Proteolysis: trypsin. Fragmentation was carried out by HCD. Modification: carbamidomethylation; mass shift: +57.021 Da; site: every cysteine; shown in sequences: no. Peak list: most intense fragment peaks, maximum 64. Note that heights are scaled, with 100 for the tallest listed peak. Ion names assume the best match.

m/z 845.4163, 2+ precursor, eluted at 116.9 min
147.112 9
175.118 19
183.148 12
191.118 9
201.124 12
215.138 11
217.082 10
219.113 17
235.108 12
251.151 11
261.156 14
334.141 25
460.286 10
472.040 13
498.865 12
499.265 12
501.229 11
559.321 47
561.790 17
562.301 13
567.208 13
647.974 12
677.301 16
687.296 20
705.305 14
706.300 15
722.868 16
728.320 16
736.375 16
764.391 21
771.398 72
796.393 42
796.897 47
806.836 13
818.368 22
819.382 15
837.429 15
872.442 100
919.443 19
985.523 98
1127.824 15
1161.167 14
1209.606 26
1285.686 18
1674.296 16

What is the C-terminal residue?
The residue is arginine (R).

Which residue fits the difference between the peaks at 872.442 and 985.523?
The peaks are 113.081 apart, matching leucine or isoleucine (L/I) with residue mass 113.084.

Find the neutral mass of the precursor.
Neutral mass = 2 × (m/z − 1.00728) = 1688.818 Da.

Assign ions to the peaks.
175.12 is y1 | 191.12 is a2 | 215.14 is internal LT | 219.11 is b2 | 235.11 is internal FS | 251.15 is internal HL | 334.14 is b3 | 559.32 is y5 | 561.79 is y10(2+) | 677.30 is a6 | 687.30 is b6-18 | 705.31 is b6 | 736.38 is y13(2+) | 771.40 is y7 | 818.37 is b7 | 872.44 is y8 | 919.44 is b8 | 985.52 is y9 | 1209.61 is y11

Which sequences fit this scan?
AFDFSHLTPDEALAR
P(correct): 99%
Next best: none found

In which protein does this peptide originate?
Resolvase (B9G79_09400, A0A1Z3N8G2, Bdellovibrio bacteriovorus), residues 275 to 289.